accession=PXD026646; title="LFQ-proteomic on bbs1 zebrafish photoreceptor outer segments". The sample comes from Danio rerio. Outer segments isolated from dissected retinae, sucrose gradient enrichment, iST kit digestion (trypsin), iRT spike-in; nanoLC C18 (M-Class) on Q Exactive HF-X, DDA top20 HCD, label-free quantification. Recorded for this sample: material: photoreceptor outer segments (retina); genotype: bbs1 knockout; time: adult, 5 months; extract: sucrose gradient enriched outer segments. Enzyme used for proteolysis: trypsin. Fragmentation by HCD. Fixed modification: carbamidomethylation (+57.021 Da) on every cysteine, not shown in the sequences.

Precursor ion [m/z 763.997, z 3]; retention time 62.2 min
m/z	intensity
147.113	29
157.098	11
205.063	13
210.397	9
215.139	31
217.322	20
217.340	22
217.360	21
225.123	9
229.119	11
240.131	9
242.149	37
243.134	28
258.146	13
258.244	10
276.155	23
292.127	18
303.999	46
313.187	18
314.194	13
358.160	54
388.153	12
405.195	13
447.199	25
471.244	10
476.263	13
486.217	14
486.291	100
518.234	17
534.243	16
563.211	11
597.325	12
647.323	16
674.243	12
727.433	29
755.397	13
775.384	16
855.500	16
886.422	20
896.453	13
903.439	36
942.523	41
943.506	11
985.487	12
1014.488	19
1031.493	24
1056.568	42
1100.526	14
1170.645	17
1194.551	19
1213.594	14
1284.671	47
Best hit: GM(ox)TQEEFEQYQQQLEEEK
How sure: very high
Could also be: none
Modified residues: oxidation on M2
Matched intensity: 23%
Bonds covered: 11 of 17
Protein: Complexin-3b (cplx3b, D2K290)
Residues: 36-53
Taxon: Danio rerio
Order not fixed by the main ion series: G1-M2, T3-E5, E6-Q9
Labelled peaks: 147.113 [y1], 276.155 [y2], 405.195 [y3], 534.243 [y4], 647.323 [y5], 775.384 [y6], 903.439 [y7], 1031.493 [y8], 1194.551 [y9], 205.063 [b2], 563.211 [b5], 258.146 [y2-18], 886.422 [y7-17], 674.243 [b6-18]